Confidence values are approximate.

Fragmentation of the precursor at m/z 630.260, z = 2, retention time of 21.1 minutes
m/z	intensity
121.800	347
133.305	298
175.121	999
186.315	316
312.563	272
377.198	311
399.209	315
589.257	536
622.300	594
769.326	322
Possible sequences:
1) QTGM(ox)GM(ox)GSTMAR (highly likely, 90%)
Formula: C46H82N16O19S3 | Monoisotopic mass: 1258.5104 Da | Share of listed intensity explained: 52% | Source protein: Solute carrier family 22 member 6 (SLC22A6, Q4U2R8) | Residues: 455-466 | Measured neutral mass: 1258.505 Da | Order not shown by the fragments: Q1-G5, G7-T9, M10-A11
Interpreted peaks:
121.800	347	?
133.305	298	?
175.121	999	y(1)
186.315	316	?
312.563	272	?
377.198	311	y(3)
399.209	315	?
589.257	536	?
622.300	594	y(6)
769.326	322	y(7)

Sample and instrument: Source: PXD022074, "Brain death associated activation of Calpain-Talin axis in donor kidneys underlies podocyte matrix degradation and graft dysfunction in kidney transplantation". Biological source: Homo sapiens. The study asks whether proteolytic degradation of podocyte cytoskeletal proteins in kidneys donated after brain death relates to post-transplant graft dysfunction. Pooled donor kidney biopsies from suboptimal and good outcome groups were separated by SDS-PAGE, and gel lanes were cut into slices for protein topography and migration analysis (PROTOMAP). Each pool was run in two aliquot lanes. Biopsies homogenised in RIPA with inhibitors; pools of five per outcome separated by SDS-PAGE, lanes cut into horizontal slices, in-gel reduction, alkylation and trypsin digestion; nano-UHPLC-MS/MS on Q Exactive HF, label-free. Sample details: run type: fraction series; material: kidney cortex biopsy, pooled; fraction: gel slice 09. The digestion used trypsin. Tandem mass spectra were obtained on Q Exactive HF.